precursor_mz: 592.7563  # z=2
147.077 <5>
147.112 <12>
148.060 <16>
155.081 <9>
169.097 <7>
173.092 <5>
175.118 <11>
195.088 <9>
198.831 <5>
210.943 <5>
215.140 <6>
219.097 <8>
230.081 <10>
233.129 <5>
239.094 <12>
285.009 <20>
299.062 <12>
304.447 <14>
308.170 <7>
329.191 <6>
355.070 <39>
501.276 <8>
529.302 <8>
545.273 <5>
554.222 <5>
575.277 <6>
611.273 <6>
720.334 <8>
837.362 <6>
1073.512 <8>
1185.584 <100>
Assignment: GHLTDSPEEAE
ID confidence: 0.90
Mods: none
Chemical formula: C48H73N13O22
Precursor error: -1.1 ppm
Matched intensity: 14%
Backbone bonds with an ion: 6 of 10
Protein's organism: Homo sapiens
Neutral mass: 1183.498 Da
Order not fixed by the main ion series: G1-H2, T4-S6, P7-E8
Peak labels: 148.060 y_1, 195.088 b_2, 219.097 y_2, 308.170 b_3, 611.273 b_6, 837.362 b_8

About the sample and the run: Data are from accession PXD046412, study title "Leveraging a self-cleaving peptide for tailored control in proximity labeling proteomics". Species: Homo sapiens. Recorded for this sample: material: cells; extract: streptavidin pull-down of biotinylated proteins. Proteolytic enzyme: trypsin. These spectra were measured on Q Exactive HF. Where isotope peaks gave a fragment's charge, it was converted to its singly charged m/z.